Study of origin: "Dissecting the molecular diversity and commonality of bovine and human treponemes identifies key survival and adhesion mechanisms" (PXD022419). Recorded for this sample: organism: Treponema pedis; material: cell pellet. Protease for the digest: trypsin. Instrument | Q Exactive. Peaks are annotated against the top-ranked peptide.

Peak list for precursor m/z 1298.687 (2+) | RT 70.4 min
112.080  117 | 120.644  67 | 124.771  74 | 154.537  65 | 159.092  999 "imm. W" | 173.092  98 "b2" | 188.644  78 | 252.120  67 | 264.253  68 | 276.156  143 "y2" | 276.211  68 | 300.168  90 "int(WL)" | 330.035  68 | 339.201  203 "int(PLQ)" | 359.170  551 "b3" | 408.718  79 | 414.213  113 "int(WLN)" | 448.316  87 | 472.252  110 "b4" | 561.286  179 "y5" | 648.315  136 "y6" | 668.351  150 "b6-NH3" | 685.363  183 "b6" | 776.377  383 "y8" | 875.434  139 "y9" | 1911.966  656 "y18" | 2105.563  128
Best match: TAWLNVPLQLETQQVVGASLGDEK
How sure: strong, 90%
PTMs: none | Calculated monoisotopic mass: 2595.3544 Da | Explained intensity: 81% | Backbone bonds with an ion: 9 of 23 | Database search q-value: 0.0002 | Neutral mass: 2595.359 Da | Residues the ladder does not order: T1-A2, N5-V6, P7-V15, G17-A18, L20-D22, E23-K24